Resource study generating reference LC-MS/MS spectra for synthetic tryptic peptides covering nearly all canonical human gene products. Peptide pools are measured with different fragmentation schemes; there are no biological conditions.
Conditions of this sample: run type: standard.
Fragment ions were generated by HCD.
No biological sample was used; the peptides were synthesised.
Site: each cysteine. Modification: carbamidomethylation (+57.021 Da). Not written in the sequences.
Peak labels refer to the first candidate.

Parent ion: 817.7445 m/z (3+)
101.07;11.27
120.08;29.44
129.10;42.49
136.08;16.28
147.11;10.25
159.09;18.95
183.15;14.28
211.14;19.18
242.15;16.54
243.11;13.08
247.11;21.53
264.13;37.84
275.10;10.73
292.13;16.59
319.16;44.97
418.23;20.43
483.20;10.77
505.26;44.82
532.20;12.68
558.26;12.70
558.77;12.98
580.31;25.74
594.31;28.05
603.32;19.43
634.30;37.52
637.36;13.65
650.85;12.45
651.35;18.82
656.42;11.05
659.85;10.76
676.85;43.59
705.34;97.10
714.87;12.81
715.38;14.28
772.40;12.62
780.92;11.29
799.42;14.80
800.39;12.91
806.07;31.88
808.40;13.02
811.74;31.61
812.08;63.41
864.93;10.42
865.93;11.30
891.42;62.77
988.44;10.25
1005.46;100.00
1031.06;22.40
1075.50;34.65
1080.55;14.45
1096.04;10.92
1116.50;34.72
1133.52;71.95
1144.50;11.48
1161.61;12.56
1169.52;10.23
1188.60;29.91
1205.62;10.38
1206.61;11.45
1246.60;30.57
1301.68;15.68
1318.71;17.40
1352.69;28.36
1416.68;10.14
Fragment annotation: y1 at 147.11, y3 at 319.16, y4 at 418.23, y5 at 505.26, y6 at 634.30, y7 at 705.34, y8 at 891.42, y9 at 1005.46, y10 at 1133.52, y11 at 1246.60, y13 at 1416.68, y19^2 at 1080.55, b2 at 292.13, b10 at 1205.62, b10^2 at 603.32, b11 at 1318.71, b11^2 at 659.85, b13^2 at 780.92, y1-H2O at 129.10, y9-NH3 at 988.44, y10-NH3 at 1116.50, y10-H2O^2 at 558.26, b2-NH3 at 275.10, b4-H2O at 532.20, b9-NH3 at 1075.50, b10-NH3 at 1188.60, b10-H2O^2 at 594.31, b11-NH3 at 1301.68, b11-H2O^2 at 650.85, b11-NH3^2 at 651.35, b12-H2O^2 at 714.87, b12-NH3^2 at 715.38, b13-NH3^2 at 772.40, b14-H2O^2 at 864.93, a1 at 101.07, a2 at 264.13, p-H2O^3 at 811.74, p-NH3^3 at 812.08, int. PL-CO at 183.15, int. PL at 211.14, int. LQ at 242.15, F immonium at 120.08, Y immonium at 136.08, W immonium at 159.09
Top hit: QYEEKPLFGLLQNWAESVGDK
How sure: very strong
Modifications: none
Calculated monoisotopic mass: 2450.2118 Da
Bond coverage: 12 of 20
Neutral mass: 2450.212 Da
Order not shown by the fragments: Q1-Y2, E3-F8, G9-L10, G19-D20